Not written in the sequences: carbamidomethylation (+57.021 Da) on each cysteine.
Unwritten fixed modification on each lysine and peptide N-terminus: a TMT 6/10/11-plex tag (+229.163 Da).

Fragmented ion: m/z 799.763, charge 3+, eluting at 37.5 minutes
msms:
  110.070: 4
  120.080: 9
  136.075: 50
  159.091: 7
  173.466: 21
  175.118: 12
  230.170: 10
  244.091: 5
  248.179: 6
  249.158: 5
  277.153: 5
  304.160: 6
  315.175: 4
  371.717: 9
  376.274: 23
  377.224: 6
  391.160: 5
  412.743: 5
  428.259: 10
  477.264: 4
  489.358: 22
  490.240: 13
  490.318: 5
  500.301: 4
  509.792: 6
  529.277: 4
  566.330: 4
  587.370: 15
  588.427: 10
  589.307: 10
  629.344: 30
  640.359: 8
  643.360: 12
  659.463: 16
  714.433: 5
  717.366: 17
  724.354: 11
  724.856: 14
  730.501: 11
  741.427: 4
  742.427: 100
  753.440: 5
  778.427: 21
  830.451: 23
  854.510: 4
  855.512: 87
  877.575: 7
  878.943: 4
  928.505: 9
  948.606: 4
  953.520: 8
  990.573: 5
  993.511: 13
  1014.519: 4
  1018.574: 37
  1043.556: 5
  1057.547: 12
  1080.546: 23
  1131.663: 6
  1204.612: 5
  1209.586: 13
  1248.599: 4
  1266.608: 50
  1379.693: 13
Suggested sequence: AQAELLYLGESYLQVWER (90%)
Mods: only the fixed ones
Chemical formula: C108[13C]4H170N25[15N]O32
Calculated monoisotopic mass: 2396.2579 Da
Measured neutral mass: 2396.267 Da
Fragment ions:
y1: 175.118
y2: 304.160
y3: 490.240
y4: 589.307
y5: 717.366
y6: 830.451
y7: 993.511
y8: 1080.546
y9: 1209.586
y10: 1266.608
y11: 1379.693
b3: 500.301
b4: 629.344
b5: 742.427
b6: 855.512
b7: 1018.574
b8: 1131.663
y10-H2O: 1248.599
a5: 714.433
a7: 990.573
LY-CO internal: 249.158
LY internal: 277.153
Imm-Y: 136.075
Imm-W: 159.091
tag ion: 230.170
Likely also present: DQVAVWEFNEAFAAVIK, 3+, precursor 799.10. Ions: y1 376.274, y2 489.358, y3 588.427, b4 643.360, y4 659.463, y5 730.501, y6 877.575, b6 928.505, y7 948.606, b7 1057.547, b8 1204.612

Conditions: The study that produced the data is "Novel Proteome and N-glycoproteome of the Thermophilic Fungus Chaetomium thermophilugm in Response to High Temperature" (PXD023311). Organism(s): Thermochaetoides thermophila. Experimental condition: strain: CGMCC 3.17990; material: mycelium; medium: CCM medium; time: 3 days growth; temperature: 30, 50 and 55 °C mixed in one TMT set; fraction: 6. Proteins were subjected to digestion with trypsin. Instrument: Q Exactive Plus, HCD.